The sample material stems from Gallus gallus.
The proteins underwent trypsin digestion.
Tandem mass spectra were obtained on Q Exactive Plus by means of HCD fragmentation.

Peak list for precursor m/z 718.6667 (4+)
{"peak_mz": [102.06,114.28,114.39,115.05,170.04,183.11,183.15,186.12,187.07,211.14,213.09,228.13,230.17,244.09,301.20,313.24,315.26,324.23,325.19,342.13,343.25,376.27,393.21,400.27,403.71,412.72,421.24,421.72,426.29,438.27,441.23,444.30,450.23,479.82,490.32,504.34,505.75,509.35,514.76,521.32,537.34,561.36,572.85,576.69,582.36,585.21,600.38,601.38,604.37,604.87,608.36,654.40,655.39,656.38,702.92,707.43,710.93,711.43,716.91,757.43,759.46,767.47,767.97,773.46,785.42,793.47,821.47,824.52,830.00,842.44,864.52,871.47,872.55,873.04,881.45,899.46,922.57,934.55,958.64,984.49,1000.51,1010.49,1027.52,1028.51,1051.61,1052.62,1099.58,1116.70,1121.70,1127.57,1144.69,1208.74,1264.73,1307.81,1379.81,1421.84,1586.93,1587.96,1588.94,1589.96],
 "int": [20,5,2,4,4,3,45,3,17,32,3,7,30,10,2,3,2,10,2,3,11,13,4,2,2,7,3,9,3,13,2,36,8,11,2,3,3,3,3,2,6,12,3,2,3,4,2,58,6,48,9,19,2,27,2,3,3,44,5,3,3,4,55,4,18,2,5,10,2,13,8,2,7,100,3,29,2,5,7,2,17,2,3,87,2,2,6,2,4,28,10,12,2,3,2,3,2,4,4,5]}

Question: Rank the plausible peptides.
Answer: [TMT6plex]-LTPDEGGEVPILNVSYK[TMT6plex]PQK[TMT6plex] (prob. 99%)

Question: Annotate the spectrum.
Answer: 376.27 is y1, 504.34 is y2, 601.38 is y3, 301.20 is y3^2, 958.64 is y4, 479.82 is y4^2, 1121.70 is y5, 561.36 is y5^2, 1208.74 is y6, 604.87 is y6^2, 1307.81 is y7, 654.40 is y7^2, 1421.84 is y8, 711.43 is y8^2, 767.97 is y9^2, 824.52 is y10^2, 873.04 is y11^2, 582.36 is y11^3, 922.57 is y12^2, 343.25 is b1, 444.30 is b2, 656.38 is b4, 785.42 is b5, 842.44 is b6, 899.46 is b7, 1028.51 is b8, 1127.57 is b9, 702.92 is y8-NH3^2, 759.46 is y9-NH3^2, 864.52 is y11-NH3^2, 426.29 is b2-H2O, 881.45 is b7-H2O, 1010.49 is b8-H2O, 315.26 is a1, 757.43 is a5, 871.47 is a7, 1000.51 is a8, 1099.58 is a9, 115.05 is int GG, 183.15 is int PI-CO, 187.07 is int EG, 211.14 is int PI, 213.09 is int PD, 228.13 is int LN, 244.09 is int EGG, 324.23 is int PIL, 342.13 is int PDE, 438.27 is int PILN, 521.32 is int YK[TMT6plex], 537.34 is int PILNV, 585.21 is int PDEGGE, 608.36 is int SYK[TMT6plex], 707.43 is int VSYK[TMT6plex], 102.06 is immonium E, 230.17 is tag ion

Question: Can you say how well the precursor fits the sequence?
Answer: Taking 718.6663 as the calculated m/z, the error equals +0.5 ppm.

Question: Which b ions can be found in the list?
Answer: b1, b2, b4, b5, b6, b7, b8 and b9.

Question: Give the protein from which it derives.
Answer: ATP-binding cassette sub-family E member 1 (ABCE1, A0A8V0XQE6), residues 396 to 415; it is shared, with other genes numbering 1.